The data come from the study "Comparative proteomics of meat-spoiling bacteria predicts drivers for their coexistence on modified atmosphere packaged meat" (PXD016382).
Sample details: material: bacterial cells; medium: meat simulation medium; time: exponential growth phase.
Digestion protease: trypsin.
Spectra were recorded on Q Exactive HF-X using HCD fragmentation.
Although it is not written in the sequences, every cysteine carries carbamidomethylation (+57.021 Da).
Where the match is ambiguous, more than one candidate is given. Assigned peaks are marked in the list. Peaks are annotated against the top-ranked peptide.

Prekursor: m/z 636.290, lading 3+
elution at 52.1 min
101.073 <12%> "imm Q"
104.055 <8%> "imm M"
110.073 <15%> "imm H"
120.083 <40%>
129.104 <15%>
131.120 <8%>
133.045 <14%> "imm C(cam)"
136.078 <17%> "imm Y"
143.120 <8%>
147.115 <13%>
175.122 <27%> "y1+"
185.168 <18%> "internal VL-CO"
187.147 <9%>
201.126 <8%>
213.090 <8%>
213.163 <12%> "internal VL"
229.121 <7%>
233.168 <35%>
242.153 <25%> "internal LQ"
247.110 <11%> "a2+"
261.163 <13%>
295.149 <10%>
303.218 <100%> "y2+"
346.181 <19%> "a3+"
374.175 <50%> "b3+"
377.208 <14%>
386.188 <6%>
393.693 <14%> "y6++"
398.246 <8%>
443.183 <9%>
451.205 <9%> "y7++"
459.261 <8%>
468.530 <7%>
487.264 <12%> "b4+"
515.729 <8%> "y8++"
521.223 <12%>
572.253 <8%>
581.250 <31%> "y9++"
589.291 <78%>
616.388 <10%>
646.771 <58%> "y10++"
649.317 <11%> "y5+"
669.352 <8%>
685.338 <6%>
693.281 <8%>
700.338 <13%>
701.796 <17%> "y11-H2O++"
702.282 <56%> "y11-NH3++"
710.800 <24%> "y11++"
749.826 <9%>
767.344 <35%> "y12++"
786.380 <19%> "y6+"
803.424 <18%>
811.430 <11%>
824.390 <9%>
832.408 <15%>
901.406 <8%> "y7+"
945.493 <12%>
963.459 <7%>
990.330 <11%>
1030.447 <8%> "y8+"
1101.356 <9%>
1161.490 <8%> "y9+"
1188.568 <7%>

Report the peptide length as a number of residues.
It has 15 residues.

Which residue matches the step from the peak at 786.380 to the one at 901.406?
Gap of 115.026 observed, consistent with residue mass 115.027 for aspartate (D).

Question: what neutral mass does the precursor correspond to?
Neutral mass: 1905.848 Da; formula: (m/z − 1.00728) × 3.

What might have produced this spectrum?
1. [-17.0265]-QYVLQMMEDHCADKR [very high, 99%]
Probable co-eluting peptide: LFTFHADICTLPDTEK [z=3] - y1+ 147.115, b2+ 261.163, y3+ 377.208, y5+ 589.291, y7+ 803.424, b7+ 832.408, b8+ 945.493, y8+ 963.459